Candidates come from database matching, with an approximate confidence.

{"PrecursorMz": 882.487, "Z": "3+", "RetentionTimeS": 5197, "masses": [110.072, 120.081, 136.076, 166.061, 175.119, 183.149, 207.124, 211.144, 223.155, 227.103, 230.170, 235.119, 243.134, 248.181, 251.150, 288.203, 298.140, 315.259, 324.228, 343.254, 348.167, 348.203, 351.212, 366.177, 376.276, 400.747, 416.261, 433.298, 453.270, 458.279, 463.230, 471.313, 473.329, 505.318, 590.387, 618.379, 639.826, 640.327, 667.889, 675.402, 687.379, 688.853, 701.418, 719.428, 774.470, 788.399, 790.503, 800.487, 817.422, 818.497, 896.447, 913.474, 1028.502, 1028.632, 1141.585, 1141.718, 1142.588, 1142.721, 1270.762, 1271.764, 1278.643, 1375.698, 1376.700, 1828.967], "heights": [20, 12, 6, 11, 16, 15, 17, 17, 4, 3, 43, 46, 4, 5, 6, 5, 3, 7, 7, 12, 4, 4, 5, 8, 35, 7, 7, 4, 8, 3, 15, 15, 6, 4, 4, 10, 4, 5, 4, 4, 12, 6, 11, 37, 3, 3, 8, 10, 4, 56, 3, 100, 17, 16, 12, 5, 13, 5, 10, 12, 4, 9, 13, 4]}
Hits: {"(+229.16)-IQFTVPLLEPHLDPEAAEQIR": 0.99}
Modifications: a TMT 6/10/11-plex tag on the N-terminus
Explained intensity: 85%
Taxon: Equus caballus
Observed mass: 2644.439 Da
Peak labels:
110.072 immonium H
120.081 immonium F
175.119 y1
183.149 int PL-CO
207.124 int PH-CO
211.144 int PL
223.155 int HL-CO
227.103 int EP
230.170 intact tag
235.119 int PH
243.134 int LE
251.150 int HL
288.203 y2
298.140 int PEA
315.259 a1
324.228 int PLL
343.254 b1
348.203 int PHL
366.177 int HLD
416.261 y3
453.270 int PLLE
463.230 int PHLD
471.313 b2
590.387 a3
618.379 b3
639.826 y11++
640.327 y11++ M+1
687.379 y6
701.418 b4-H2O
719.428 b4
790.503 a5
800.487 b5-H2O
818.497 b5
896.447 y8-NH3
913.474 y8
1028.502 y9
1028.632 b7
1141.585 y10
1141.718 b8
1142.588 y10 M+1
1142.721 b8 M+1
1270.762 b9
1271.764 b9 M+1
1278.643 y11
1375.698 y12
1376.700 y12 M+1

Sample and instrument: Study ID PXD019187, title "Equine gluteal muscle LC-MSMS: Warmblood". The material is from Equus caballus. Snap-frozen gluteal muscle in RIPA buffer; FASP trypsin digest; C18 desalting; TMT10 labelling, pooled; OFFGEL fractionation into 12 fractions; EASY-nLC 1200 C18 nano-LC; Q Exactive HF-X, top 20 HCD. Sample conditions: strain: Warmblood; material: gluteus medius muscle; mixed groups: myofibrillar myopathy and control horses in one TMT10 set; extract: RIPA buffer protein extract, tryptic peptides. The peptides result from digestion with trypsin.